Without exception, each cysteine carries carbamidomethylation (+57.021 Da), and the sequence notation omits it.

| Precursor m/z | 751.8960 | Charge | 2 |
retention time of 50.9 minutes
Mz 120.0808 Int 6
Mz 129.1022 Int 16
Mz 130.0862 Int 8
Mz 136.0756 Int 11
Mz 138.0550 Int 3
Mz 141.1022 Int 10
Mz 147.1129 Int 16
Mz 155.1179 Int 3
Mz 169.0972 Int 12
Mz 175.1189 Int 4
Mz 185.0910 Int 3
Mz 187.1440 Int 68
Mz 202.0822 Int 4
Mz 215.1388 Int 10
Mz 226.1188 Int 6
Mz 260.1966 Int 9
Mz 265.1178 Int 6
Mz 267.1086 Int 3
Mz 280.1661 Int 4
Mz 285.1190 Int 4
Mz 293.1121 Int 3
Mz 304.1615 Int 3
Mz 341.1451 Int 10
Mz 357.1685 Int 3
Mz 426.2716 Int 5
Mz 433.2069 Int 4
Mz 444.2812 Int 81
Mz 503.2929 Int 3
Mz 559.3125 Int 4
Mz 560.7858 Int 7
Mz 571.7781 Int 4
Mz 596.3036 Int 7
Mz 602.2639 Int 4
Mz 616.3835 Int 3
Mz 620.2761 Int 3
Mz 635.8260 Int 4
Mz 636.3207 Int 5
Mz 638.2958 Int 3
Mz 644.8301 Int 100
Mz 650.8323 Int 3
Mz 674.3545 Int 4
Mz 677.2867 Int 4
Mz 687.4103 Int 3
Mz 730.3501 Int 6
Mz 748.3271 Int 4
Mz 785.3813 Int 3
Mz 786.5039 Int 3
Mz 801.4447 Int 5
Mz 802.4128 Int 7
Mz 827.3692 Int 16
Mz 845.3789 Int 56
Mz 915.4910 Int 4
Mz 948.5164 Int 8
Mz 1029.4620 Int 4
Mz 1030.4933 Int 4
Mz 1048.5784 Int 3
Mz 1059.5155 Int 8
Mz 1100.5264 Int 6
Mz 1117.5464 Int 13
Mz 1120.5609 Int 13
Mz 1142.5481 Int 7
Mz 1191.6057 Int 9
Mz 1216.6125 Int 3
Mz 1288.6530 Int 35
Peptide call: TIPAGDFNKDPSIK (99%)
Mods: none | Formula: C67H107N17O22 | Mass error: -0.1 ppm | Bond coverage: 10 of 13 | Neutral mass: 1501.777 Da | Peptide ends: one end was not made by the enzyme | Residues whose order the peaks leave open: T1-I2, G5-D6, P11-S12
Fragment matches: y1 = 147.1129, y2 = 260.1966, y4 = 444.2812, y5 = 559.3125, y6 = 687.4103, y7 = 801.4447, y8 = 948.5164, y10 = 1120.5609, y10 2+ = 560.7858, y11 = 1191.6057, y11 2+ = 596.3036, y12 = 1288.6530, y12 2+ = 644.8301, b2 = 215.1388, b10 = 1059.5155, y1-H2O = 129.1022, y1-NH3 = 130.0862, y4-H2O = 426.2716, y12-H2O 2+ = 635.8260, y12-NH3 2+ = 636.3207, a2 = 187.1440, int. PA-CO = 141.1022, int. PA = 169.0972, int. PS = 185.0910, int. PAG = 226.1188, int. PAGD = 341.1451, imm. F = 120.0808

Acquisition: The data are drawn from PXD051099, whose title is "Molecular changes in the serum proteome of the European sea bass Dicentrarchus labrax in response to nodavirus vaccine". The sample derives from Dicentrarchus labrax. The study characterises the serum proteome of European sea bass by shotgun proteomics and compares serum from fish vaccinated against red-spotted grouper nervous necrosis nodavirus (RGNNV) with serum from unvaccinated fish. Recorded for this sample: material: blood serum. The proteins underwent trypsin digestion. The data come from Orbitrap Exploris 480.